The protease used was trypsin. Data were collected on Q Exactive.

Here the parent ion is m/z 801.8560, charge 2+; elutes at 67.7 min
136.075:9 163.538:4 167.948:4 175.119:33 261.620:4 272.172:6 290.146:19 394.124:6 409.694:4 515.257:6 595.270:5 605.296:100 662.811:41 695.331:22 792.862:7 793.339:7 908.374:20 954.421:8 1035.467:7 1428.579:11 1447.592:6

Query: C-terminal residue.
R, that is, arginine.

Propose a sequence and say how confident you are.
YDDVRSGDIYEDR
Match confidence: firm
Other possibilities: none in contention

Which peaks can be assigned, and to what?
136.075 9 immonium Y
163.538 4 ?
167.948 4 ?
175.119 33 y1
261.620 4 ?
272.172 6 ?
290.146 19 y2
394.124 6 b3
409.694 4 ?
515.257 6 ?
595.270 5 ?
605.296 100 y10^2
662.811 41 y11^2
695.331 22 y5
792.862 7 ?
793.339 7 b7
908.374 20 b8
954.421 8 y8
1035.467 7 ?
1428.579 11 b12
1447.592 6 ?

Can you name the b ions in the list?
b3, b7, b8 and b12.

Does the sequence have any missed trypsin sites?
The missed-cleavage count is 1, with no cut after R5.

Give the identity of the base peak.
The annotation at m/z 605.296 is y10^2, which stands for the last 10 residues (VRSGDIYEDR), charge 2+.